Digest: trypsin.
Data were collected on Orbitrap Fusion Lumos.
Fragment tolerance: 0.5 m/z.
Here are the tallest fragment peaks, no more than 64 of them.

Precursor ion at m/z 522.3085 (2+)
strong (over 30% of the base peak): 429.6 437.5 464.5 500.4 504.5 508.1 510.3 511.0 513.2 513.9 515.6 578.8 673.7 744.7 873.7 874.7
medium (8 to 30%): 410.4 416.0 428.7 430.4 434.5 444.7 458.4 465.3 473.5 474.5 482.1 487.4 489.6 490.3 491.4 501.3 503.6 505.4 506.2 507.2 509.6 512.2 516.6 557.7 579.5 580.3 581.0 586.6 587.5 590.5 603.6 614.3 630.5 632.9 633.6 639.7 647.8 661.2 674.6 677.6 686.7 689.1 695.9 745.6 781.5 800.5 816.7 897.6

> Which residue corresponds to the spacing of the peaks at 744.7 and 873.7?
With a residue mass of 129.0, glutamate (E) matches the gap of 129.0.

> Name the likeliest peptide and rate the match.
AVEASINVLK (good)

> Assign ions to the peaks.
y4+ 473.5; y5+ 586.6; y6+ 673.7; y7+ 744.7; y8+ 873.7; y8++ 437.5; b5+ 458.4; b9+ 897.6; prec-H2O++ 513.2; y6+ 13C 674.6; y7+ 13C 745.6; y8+ 13C 874.7

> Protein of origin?
Peptidase M16 N-terminal domain-containing protein (SELMODRAFT_440740, D8RE17), residues 1050 to 1059; number of other genes with the same peptide: 1.

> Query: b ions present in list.
b5 and b9.